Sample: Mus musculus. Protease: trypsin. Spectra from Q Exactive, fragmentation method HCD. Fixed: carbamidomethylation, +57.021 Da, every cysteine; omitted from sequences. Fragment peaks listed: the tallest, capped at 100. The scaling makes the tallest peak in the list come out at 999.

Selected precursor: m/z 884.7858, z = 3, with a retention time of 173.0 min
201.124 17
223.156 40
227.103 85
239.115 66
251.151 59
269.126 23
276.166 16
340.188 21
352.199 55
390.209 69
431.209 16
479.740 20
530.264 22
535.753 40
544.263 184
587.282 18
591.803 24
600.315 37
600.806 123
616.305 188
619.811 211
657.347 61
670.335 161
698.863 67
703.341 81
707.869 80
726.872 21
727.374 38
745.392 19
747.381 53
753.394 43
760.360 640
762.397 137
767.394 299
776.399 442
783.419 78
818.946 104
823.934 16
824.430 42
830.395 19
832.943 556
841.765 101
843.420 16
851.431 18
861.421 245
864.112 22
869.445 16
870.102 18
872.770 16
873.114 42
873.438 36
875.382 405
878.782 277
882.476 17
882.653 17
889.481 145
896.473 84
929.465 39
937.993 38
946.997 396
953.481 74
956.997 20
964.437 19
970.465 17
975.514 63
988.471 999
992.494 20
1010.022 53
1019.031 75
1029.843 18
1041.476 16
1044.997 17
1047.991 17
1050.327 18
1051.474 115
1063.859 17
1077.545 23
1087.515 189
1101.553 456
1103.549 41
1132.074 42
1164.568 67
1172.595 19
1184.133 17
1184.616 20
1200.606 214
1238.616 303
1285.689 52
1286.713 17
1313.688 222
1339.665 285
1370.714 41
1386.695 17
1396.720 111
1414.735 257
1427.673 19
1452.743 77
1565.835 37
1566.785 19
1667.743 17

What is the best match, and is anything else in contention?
{"ERAAATFNPELITHILDGSPENTR": "98%"}

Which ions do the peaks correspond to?
| m/z | ion |
|---|---|
| 223.156 | internal HI-CO |
| 227.103 | internal PE |
| 239.115 | internal TH |
| 251.151 | internal HI |
| 269.126 | b2-NH3+ |
| 276.166 | y2+ |
| 340.188 | internal PEL |
| 352.199 | internal ITH |
| 390.209 | y3+ |
| 431.209 | b8++ |
| 479.740 | b9++ |
| 535.753 | b10-NH3++ |
| 544.263 | b10++ |
| 591.803 | b11-H2O++ |
| 600.315 | b6+ |
| 600.806 | b11++ |
| 616.305 | y5+ |
| 619.811 | y11++ |
| 657.347 | b12++ |
| 670.335 | y12++ |
| 698.863 | b13-H2O++ |
| 703.341 | y6+ |
| 707.869 | b13++ |
| 726.872 | y13++ |
| 747.381 | b7+ |
| 760.360 | y7+ |
| 767.394 | b14-H2O++ |
| 776.399 | b14++ |
| 783.419 | y14++ |
| 823.934 | b15-H2O++ |
| 824.430 | b15-NH3++ |
| 832.943 | b15++ |
| 843.420 | b8-H2O+ |
| 861.421 | b8+ |
| 875.382 | y8+ |
| 878.782 | parent-H2O+++ |
| 889.481 | b16++ |
| 896.473 | y16++ |
| 937.993 | b17-H2O++ |
| 946.997 | b17++ |
| 953.481 | y17++ |
| 970.465 | y9-H2O+ |
| 975.514 | b18++ |
| 988.471 | y9+ |
| 1010.022 | b19-H2O++ |
| 1019.031 | b19++ |
| 1077.545 | y19++ |
| 1087.515 | b10+ |
| 1101.553 | y10+ |
| 1132.074 | b21++ |
| 1200.606 | b11+ |
| 1238.616 | y11+ |
| 1285.689 | a12+ |
| 1313.688 | b12+ |
| 1339.665 | y12+ |
| 1396.720 | b13-H2O+ |
| 1414.735 | b13+ |
| 1452.743 | y13+ |
| 1565.835 | y14+ |

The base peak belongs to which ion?
m/z 988.471 is y9+: the last 9 residues (LDGSPENTR), charge 1+.

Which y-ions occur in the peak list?
y2, y3, y5, y6, y7, y8, y9, y10, y11, y12, y13, y14, y16, y17 and y19.